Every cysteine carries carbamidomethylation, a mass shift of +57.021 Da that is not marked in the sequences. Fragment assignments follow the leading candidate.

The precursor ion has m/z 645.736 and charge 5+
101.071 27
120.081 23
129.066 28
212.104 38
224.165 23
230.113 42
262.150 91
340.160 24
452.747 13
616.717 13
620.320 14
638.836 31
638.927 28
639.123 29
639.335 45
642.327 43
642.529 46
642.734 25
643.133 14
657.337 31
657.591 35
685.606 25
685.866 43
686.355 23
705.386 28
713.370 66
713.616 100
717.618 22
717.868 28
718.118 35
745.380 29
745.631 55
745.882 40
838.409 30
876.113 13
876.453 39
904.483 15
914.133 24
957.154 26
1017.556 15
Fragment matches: y2+ +SR (262.150), y6+ (705.386), y8+ +AQ (904.483), y8++ (452.747), y9+ +L (1017.556), y11++ +CV (638.836), y22+++ (838.409), y23+++ +L (876.113), b2+ +GA (129.066), b3+ +T (230.113), b3-H2O+ (212.104), b4-H2O+ (340.160), a2+ (101.071), precursor-NH3^5 (642.327), y11++ iso1 (639.335), precursor-NH3^5 iso1 (642.529), precursor-NH3^5 iso2 (642.734), y23+++ iso1 (876.453)
Ranking:
1. GATQQILDEAERSLHDALCVLAQTVKDSR (confidence 90%)
Molecular formula: C134H226N42O48S; Calculated monoisotopic mass: 3223.6255 Da; Share of listed intensity explained: 45%; Protein match: T-complex protein 1 subunit beta (CCT2, P78371); Order not shown by the fragments: G1-A2, Q4-I6, D8-L18, C19-V20, A22-Q23, T24-D27, S28-R29

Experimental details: In terms of species, the sample is from Homo sapiens. For digestion, trypsin was used. Fragmentation | HCD.